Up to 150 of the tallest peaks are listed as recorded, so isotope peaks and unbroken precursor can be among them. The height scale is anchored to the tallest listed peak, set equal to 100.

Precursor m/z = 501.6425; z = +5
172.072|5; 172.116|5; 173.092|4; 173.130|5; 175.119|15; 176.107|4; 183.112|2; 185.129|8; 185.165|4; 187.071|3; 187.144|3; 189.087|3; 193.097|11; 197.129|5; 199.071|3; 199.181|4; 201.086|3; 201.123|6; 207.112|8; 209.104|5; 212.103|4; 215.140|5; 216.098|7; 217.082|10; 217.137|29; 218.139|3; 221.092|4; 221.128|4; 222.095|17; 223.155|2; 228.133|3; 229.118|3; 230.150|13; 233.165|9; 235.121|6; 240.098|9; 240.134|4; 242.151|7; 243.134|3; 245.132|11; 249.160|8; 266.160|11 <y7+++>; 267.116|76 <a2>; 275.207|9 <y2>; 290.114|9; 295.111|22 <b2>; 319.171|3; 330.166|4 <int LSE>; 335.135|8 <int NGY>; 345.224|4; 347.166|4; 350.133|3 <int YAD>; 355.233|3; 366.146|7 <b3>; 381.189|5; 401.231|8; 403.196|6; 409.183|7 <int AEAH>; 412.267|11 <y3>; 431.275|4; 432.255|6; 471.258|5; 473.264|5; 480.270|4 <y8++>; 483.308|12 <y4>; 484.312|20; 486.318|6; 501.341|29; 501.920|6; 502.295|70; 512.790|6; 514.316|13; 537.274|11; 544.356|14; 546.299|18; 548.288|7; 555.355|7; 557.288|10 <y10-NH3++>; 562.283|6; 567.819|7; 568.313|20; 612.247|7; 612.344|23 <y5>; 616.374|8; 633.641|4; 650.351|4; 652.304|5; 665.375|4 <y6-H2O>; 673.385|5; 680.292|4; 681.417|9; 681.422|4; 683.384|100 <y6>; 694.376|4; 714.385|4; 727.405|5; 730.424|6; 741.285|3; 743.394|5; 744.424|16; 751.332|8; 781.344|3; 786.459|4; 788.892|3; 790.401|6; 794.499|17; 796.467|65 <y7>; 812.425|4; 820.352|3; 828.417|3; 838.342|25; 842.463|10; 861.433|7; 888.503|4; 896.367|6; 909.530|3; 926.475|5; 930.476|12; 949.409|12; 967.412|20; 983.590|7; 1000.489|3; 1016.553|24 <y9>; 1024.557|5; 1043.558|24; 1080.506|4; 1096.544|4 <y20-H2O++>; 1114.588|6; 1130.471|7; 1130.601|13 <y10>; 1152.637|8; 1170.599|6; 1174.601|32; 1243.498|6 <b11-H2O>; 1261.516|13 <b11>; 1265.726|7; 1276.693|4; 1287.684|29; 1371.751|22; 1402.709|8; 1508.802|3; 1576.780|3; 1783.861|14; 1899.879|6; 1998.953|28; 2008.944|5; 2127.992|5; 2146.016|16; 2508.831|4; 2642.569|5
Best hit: MYADENAHLSELNGYIAEAHKK
Est. probability: 99%
Not ruled out: none
Mods: none; Chemical formula: C109H166N30O36S; Calculated mass: 2503.1802 Da; Precursor mass error: -1.6 ppm; Bond coverage: 12 of 21; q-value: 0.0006; Source protein: Ras-GAP domain-containing protein (NEMVEDRAFT_v1g218988, A7SXE3); Protein's organism: Nematostella vectensis; Order not fixed by the main ion series: M1-Y2, D4-E11

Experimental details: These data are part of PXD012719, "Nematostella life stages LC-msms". Taxon: Nematostella vectensis. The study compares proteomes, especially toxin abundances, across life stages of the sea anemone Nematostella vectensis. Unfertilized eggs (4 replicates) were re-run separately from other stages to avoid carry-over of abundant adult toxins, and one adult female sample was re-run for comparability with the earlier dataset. Digestion was done with trypsin. Note that the instrument was Q Exactive. The peak lists were processed by MaxQuant, which moves fragments of known charge to their 1+ m/z.